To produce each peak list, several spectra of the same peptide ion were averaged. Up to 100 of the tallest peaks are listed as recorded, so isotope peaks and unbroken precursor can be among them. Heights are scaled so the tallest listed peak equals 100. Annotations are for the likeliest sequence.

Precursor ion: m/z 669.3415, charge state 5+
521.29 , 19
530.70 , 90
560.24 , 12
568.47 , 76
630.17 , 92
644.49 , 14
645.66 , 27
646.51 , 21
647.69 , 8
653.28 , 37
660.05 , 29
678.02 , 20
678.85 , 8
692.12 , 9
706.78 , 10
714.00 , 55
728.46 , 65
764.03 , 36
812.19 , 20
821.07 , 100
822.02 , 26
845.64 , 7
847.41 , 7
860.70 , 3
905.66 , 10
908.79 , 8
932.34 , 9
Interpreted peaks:
ion	m/z
y10 2+	678.02
y11 2+ +T	728.46
y12 2+ +A	764.03
y13 2+ +N	821.07
b7	847.41
b10 2+ +IK(itraq4)G	645.66
b11 2+ +H	714.00
b13 3+ +YL	568.47
b14 2+ +N	908.79
b15 3+ +A	630.17
b4 or y3	560.24
Peptide candidates:
* (itraq4)-SQAETGEIK(itraq4)GHYLNATAGTC(cam)EEM(ox)IK(itraq4)R (0.90)
Chemical formula: C132[13C]9H232N39[15N]3O47S2; Share of listed intensity explained: 61%; Bond coverage: 7 of 25; Protein's organism: Arabidopsis thaliana; Residues whose order the peaks leave open: S1-E7, I8-G10, Y12-L13, A17-R26

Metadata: Material from Arabidopsis thaliana was analysed. Fragment ions were generated by CID. Expect fragment mass errors of up to 0.5 m/z.